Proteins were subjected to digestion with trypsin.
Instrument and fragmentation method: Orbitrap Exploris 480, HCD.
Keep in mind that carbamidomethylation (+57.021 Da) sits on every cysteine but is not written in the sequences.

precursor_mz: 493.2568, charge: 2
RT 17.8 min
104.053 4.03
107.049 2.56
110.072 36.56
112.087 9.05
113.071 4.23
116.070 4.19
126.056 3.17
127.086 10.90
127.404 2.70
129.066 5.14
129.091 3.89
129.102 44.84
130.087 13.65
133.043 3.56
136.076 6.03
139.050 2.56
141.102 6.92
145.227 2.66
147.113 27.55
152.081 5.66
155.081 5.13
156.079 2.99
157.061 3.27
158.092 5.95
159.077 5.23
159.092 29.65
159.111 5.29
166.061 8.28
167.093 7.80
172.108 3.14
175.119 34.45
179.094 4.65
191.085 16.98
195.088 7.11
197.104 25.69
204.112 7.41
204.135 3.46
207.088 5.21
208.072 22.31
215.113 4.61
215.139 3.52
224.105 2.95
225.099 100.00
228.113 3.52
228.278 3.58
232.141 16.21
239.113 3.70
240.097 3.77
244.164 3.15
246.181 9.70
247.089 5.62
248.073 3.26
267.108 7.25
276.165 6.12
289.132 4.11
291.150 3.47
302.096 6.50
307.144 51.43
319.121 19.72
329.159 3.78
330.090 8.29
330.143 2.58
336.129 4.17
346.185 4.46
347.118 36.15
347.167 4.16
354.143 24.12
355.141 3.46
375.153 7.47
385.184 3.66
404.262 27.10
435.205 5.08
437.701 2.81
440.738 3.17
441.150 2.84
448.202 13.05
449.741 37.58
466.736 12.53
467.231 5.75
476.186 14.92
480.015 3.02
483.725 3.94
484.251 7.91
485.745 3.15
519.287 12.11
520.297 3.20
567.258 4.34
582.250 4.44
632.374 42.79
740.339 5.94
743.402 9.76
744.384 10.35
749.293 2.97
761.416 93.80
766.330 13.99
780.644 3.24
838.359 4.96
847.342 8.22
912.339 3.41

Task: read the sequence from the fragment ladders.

The precursor appears at m/z 493.2568 with charge 2+; its neutral mass is 984.499 Da.

Reading the y ions from the C-terminus, with water plus a proton (19.018) as the start:
y1 175.119: +156.101 = R
y2 276.165: +101.046 = T
y3 404.262: +128.097 = K
y4 519.287: +115.025 = D
y5 632.374: +113.087 = L/I
y6 761.416: +129.042 = E
Gap between the last y ion and the whole peptide (MH+): 224.09 = a mass that would fit H + S

b series, read from the N-terminus, beginning at a proton (1.007):
b2 225.099: +224.092 = a mass that would fit H + S
b3 354.143: +129.044 = E
b4 467.231: +113.088 = L/I
b5 582.250: +115.019 = D
What remains between the final b ion and the whole peptide (MH+, less water)? 385.25 = an unassigned stretch

Reading, N- to C-terminus: [224.092 Da]ELDKTR (unresolved stretches are given as masses). Read L as L or I.

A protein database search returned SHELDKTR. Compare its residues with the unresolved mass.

224.092 Da is SH, whose residues add up to 224.091.
Peptide mass: 984.499 Da (calculated).

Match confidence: 99%
Labelled peaks:
225.099	b2
761.416	y6
632.374	y5
449.741	y7++
110.072	imm(H)
175.119	y1
404.262	y3
197.104	a2
354.143	b3
519.287	y4
744.384	y6-NH3
743.402	y6-H2O
112.087	imm(R-NH3)
484.251	prec-H2O++
267.108	int. HE
276.165	y2
158.092	y1-NH3
467.231	b4
207.088	b2-H2O
582.250	b5
336.129	b3-H2O
347.167	b6-NH3++
239.113	int. HE-CO
440.738	y7-H2O++